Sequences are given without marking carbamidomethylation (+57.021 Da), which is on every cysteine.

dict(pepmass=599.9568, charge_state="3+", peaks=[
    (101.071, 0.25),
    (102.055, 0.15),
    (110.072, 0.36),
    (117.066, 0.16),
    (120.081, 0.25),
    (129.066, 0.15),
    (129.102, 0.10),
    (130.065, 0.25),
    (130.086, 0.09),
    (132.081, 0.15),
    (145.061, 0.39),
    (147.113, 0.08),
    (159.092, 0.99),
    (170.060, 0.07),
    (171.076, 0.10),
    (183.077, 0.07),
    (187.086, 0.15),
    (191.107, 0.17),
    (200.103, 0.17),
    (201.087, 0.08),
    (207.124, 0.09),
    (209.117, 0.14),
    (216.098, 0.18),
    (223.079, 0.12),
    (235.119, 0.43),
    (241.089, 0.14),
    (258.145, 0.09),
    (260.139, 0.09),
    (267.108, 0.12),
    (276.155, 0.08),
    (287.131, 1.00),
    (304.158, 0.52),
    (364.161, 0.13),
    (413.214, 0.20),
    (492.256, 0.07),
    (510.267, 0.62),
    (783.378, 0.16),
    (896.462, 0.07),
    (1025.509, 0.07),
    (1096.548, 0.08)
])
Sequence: SGAQATWAELSWPHEK - confident
Modifications: none
Chemical formula: C81H116N22O25
Calculated mass: 1796.8482 Da
Precursor error: +0.2 ppm
Explained intensity: 63%
Bonds covered: 10 of 15
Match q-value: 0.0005
Source protein: Hemopexin (Hpx, P20059)
Neutral mass: 1796.849 Da
Assignments: y1 at 147.113 | y2 at 276.155 | y3 at 413.214 | y4 at 510.267 | y6 at 783.378 | y7 at 896.462 | y8 at 1025.509 | y9 at 1096.548 | b2 at 145.061 | b3 at 216.098 | y1-H2O at 129.102 | y1-NH3 at 130.086 | y2-H2O at 258.145 | y4-H2O at 492.256 | a2 at 117.066 | int(GA) at 129.066 | int(AE-H2O) at 183.077 | int(AQ) at 200.103 | int(AE) at 201.087 | int(PH-CO) at 207.124 | int(PH) at 235.119 | int(HE) at 267.108 | int(PHE) at 364.161 | immonium Q at 101.071 | immonium E at 102.055 | immonium H at 110.072 | immonium W at 159.092

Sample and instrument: This sample is of Rattus norvegicus origin. Experimental condition: method: nanoLC-MS/MS, data-dependent acquisition, label-free. Digestion of the proteins employed trypsin.